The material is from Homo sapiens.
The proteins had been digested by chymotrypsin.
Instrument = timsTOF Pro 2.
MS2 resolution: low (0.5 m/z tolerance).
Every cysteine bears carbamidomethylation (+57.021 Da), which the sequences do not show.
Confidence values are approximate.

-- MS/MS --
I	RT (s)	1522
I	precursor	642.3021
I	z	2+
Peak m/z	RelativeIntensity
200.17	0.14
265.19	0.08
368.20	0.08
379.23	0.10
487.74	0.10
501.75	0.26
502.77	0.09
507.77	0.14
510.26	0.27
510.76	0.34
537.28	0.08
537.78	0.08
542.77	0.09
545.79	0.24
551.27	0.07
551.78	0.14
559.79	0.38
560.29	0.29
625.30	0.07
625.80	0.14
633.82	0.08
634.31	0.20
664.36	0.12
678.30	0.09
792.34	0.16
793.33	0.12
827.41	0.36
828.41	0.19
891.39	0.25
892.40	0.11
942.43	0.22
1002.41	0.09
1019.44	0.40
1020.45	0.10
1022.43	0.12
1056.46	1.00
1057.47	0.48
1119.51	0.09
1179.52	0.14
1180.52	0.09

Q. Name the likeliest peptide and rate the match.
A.
1. NLNDYRENVF | 0.99

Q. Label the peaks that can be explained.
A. a2 = 200.17, y2 = 265.19, y3 = 379.23, b8²⁺ = 510.26, b9²⁺ = 559.79, y5 = 664.36, y6 = 827.41, y6 M+1 = 828.41, y7 = 942.43, b8-NH3 = 1002.41, b8 = 1019.44, b8 M+1 = 1020.45, y8 = 1056.46, y8 M+1 = 1057.47

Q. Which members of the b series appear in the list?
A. b8 and b9.

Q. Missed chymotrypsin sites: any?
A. Missed sites: 2, after L2 and Y5.